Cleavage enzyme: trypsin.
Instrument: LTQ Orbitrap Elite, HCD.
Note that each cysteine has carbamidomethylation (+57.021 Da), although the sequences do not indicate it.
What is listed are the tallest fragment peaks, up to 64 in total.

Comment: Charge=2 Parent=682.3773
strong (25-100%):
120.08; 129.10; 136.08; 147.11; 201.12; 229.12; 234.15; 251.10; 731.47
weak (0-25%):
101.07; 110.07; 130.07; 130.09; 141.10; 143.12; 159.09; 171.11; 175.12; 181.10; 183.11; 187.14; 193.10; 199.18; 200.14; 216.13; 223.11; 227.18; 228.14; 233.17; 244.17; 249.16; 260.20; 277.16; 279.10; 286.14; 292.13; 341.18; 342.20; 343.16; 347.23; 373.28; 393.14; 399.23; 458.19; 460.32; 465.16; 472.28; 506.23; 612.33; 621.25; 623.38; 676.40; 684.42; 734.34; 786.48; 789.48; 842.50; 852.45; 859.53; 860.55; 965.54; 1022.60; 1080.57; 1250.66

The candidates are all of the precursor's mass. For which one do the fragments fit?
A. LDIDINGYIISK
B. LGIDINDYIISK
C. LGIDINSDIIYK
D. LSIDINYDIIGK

B (LGIDINDYIISK).

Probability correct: 99%
Interpreted peaks:
immonium Y: 136.08
y1: 147.11
y1-H2O: 129.10
y2: 234.15
y9: 1080.57
b2: 171.11
a2: 143.12
y3: 347.23
y7: 852.45
b4: 399.23
y1-NH3: 130.09
int. NDY: 393.14
int. GID: 286.14
int. INDY: 506.23
y8: 965.54
y4: 460.32
y5: 623.38
int. DIND: 458.19
y11: 1250.66
int. DIN: 343.16
y2-H2O: 216.13
Probable second peptide in the scan: DLLYQGSTILLK [z=2] - b2 229.12, y2 260.20, b3 342.20, y3 373.28, y7 731.47, y8 859.53, y9 1022.60